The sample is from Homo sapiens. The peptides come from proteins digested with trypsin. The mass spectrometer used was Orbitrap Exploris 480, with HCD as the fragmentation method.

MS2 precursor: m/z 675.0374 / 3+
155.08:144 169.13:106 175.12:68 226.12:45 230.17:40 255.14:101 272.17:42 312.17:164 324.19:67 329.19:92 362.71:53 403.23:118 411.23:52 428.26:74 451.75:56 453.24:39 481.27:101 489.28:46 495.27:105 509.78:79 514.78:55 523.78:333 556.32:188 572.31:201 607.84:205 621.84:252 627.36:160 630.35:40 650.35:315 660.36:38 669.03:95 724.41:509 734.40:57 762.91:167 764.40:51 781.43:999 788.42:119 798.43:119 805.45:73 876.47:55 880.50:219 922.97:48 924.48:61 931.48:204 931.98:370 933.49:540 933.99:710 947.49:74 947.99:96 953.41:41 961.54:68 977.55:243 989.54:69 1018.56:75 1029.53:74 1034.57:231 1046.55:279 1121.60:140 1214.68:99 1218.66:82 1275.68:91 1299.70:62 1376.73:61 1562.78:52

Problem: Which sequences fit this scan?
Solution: (+304.21)-RGETGPSGPVGPAGAVGPR [0.99]

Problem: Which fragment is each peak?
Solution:
y1: 175.12
y2: 272.17
y3: 329.19
y4: 428.26
y6: 556.32
y7: 627.36
y8: 724.41
y8++: 362.71
y9: 781.43
y10: 880.50
y11: 977.55
y11++: 489.28
y12: 1034.57
y13: 1121.60
y14: 1218.66
y15: 1275.68
y16: 1376.73
y18: 1562.78
b3++: 324.19
b5: 805.45
b5++: 403.23
b6++: 451.75
b7: 989.54
b7++: 495.27
b8: 1046.55
b8++: 523.78
b9++: 572.31
b10++: 621.84
b11: 1299.70
b11++: 650.35
b13++: 734.40
b14++: 762.91
b15++: 798.43
b17++: 876.47
y2-NH3: 255.14
y3-NH3: 312.17
y4-NH3: 411.23
y9-NH3: 764.40
b3-NH3: 630.35
b5-NH3: 788.42
b8-NH3: 1029.53
b8-H2O++: 514.78
a7: 961.54
a8: 1018.56
parent-H2O+++: 669.03
internal-GP: 155.08
internal-GPA: 226.12
internal-PAGAVG: 453.24